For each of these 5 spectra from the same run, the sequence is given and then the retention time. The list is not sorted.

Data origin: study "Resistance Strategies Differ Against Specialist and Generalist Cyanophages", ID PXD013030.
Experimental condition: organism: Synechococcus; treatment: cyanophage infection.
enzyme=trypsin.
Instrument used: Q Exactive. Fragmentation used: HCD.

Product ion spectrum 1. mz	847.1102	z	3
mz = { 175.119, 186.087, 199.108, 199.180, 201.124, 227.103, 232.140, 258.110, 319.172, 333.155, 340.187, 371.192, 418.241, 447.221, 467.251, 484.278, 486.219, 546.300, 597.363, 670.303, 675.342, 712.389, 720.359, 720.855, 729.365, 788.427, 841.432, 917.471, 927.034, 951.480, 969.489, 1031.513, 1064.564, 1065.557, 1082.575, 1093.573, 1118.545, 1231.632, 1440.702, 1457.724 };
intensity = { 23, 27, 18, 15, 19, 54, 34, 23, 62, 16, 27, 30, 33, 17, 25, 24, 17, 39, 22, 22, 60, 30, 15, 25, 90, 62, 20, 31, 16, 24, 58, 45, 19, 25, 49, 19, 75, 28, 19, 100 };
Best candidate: QELLLDEQLPELSNELEQVSGR (fairly high, 90%)
Fragment assignments: 175.12 is y1, 199.11 is internal PE-CO, 201.12 is internal LS, 227.10 is internal PE, 232.14 is y2, 258.11 is b2, 319.17 is y3, 340.19 is internal LPE, 371.19 is b3, 418.24 is y4, 467.25 is b4-NH3, 484.28 is b4, 486.22 is internal LDEQ, 546.30 is y5, 597.36 is b5, 670.30 is internal PELSNE, 675.34 is y6, 712.39 is b6, 720.36 is y13-H2O++, 720.86 is y13-NH3++, 729.37 is y13++, 788.43 is y7, 841.43 is b7, 917.47 is y8, 951.48 is b8-H2O, 969.49 is b8, 1031.51 is y9, 1064.56 is b9-H2O, 1065.56 is b9-NH3, 1082.58 is b9, 1118.55 is y10, 1231.63 is y11, 1440.70 is y13-NH3, 1457.72 is y13
Eluted at 223.3 min

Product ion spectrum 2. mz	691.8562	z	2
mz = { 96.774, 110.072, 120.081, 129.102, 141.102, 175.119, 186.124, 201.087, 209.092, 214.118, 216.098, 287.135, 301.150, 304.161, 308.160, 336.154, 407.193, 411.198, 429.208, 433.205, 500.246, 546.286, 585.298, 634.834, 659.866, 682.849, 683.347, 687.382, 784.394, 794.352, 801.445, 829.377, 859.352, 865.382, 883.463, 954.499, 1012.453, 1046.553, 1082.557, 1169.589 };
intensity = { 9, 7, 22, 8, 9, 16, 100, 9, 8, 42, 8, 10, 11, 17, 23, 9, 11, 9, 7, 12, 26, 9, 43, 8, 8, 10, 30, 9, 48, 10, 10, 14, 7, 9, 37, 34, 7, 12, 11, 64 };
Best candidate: (cam)-GVSQAVTHIEER (fairly high, 85%) or anything else (very low, 15%)
Fragment assignments: 110.07 is immonium H, 175.12 is y1, 186.12 is a2, 214.12 is b2, 216.10 is internal SQ, 287.14 is y2-NH3, 301.15 is b3, 304.16 is y2, 411.20 is b4-H2O, 429.21 is b4, 433.21 is y3, 500.25 is b5, 546.29 is y4, 585.30 is y10++, 634.83 is y11++, 682.85 is precursor-H2O++, 683.35 is y5, 784.39 is y6, 883.46 is y7, 954.50 is y8, 1082.56 is y9, 1169.59 is y10
Eluted at 86.3 min

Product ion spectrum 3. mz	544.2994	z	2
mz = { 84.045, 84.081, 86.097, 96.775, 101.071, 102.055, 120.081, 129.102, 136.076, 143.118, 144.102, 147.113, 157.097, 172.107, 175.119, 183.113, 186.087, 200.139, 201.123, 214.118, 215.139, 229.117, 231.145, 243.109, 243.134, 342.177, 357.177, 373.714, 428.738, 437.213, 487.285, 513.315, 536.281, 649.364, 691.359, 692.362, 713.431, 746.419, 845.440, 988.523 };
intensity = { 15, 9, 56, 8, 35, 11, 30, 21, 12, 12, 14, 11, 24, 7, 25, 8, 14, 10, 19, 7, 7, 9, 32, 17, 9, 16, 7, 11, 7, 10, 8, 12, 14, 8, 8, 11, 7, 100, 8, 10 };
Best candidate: VGGQPIVFDR (high, 99%)
Fragment assignments: 84.05 is immonium Q-NH3, 86.10 is immonium L/I, 101.07 is immonium Q, 120.08 is immonium F, 129.10 is a2, 157.10 is b2, 175.12 is y1, 186.09 is internal GQ, 214.12 is b3, 243.11 is internal GGQ, 342.18 is b4, 373.71 is y6++, 428.74 is y7-H2O++, 437.21 is y3, 536.28 is y4, 649.36 is y5, 746.42 is y6, 988.52 is y9
Eluted at 109.3 min

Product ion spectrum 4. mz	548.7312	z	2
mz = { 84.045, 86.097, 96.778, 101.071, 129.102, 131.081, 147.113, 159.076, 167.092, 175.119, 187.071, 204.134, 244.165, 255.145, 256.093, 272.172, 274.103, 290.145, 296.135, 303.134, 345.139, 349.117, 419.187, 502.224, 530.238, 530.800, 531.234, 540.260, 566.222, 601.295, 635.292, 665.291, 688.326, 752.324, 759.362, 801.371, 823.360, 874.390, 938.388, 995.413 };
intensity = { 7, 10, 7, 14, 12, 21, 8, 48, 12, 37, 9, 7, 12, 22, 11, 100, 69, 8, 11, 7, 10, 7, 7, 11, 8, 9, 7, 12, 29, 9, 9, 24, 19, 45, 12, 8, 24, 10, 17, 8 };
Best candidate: TGDASVM(ox)EDR (high, 99%)
Fragment assignments: 84.05 is immonium E-H2O, 131.08 is a2, 159.08 is b2, 175.12 is y1, 187.07 is internal DA, 256.09 is b3-H2O, 274.10 is b3, 290.15 is y2, 345.14 is b4, 419.19 is y3, 502.22 is y4-CH4SO, 566.22 is y4, 601.30 is y5-CH4SO, 665.29 is y5, 688.33 is y6-CH4SO, 752.32 is y6, 759.36 is y7-CH4SO, 823.36 is y7, 874.39 is y8-CH4SO, 938.39 is y8, 995.41 is y9
Eluted at 44.6 min

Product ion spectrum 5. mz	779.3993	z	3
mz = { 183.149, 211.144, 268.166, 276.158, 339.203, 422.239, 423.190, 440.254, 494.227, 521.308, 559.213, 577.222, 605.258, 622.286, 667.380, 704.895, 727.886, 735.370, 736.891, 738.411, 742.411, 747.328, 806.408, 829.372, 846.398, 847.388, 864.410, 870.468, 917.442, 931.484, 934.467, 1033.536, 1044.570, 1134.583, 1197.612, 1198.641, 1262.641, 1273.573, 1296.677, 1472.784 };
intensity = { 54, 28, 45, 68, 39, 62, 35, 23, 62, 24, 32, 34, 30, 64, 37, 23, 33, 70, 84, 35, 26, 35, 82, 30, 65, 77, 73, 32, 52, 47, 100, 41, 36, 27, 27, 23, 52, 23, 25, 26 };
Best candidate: ETYNSLGVPIGATVQAIQAM(ox)KE (high, 99%)
Fragment assignments: 183.15 is internal PI-CO, 211.14 is internal PI, 268.17 is internal PIG, 276.16 is y2, 339.20 is internal PIGA, 423.19 is y3, 494.23 is y4, 577.22 is b5-H2O, 605.26 is y5-NH3, 622.29 is y5, 704.90 is y14-CH4SO++, 727.89 is y14-H2O++, 735.37 is y6, 736.89 is y14++, 742.41 is y7-CH4SO, 747.33 is b7-H2O, 806.41 is y7, 846.40 is b8-H2O, 847.39 is b8-NH3, 864.41 is b8, 870.47 is y8-CH4SO, 917.44 is y8-NH3, 934.47 is y8, 1033.54 is y9, 1134.58 is y10, 1198.64 is y12-CH4SO, 1262.64 is y12, 1472.78 is y14
Eluted at 183.5 min